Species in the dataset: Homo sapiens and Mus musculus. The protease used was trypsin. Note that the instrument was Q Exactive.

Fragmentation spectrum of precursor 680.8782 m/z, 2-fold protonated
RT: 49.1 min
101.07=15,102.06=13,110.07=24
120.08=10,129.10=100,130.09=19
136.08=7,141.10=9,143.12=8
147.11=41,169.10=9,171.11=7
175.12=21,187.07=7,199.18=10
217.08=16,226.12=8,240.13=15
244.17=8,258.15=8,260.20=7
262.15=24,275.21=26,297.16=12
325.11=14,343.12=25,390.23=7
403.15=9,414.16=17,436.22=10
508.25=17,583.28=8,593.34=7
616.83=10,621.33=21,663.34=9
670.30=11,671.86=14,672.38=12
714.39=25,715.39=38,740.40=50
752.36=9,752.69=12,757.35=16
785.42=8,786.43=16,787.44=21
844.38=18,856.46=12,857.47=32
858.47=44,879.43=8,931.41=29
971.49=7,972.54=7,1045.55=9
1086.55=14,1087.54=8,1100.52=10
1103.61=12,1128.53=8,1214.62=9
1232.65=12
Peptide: KEMEQLVLDKK (prob. 99%)
Molecular formula: C59H105N15O19S; Mass error: -1.0 ppm; Matched intensity: 28%; Bond coverage: 5 of 10; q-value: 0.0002; Residues whose order the peaks leave open: M3-L8
Fragment assignments: 101.07 (imm. Q), 102.06 (imm. E), 129.10 (y1-H2O), 130.09 (y1-NH3), 147.11 (y1), 240.13 (b2-H2O), 258.15 (b2), 275.21 (y2), 390.23 (y3), 616.83 (y10^2+), 1086.55 (b9), 1103.61 (y9), 1232.65 (y10)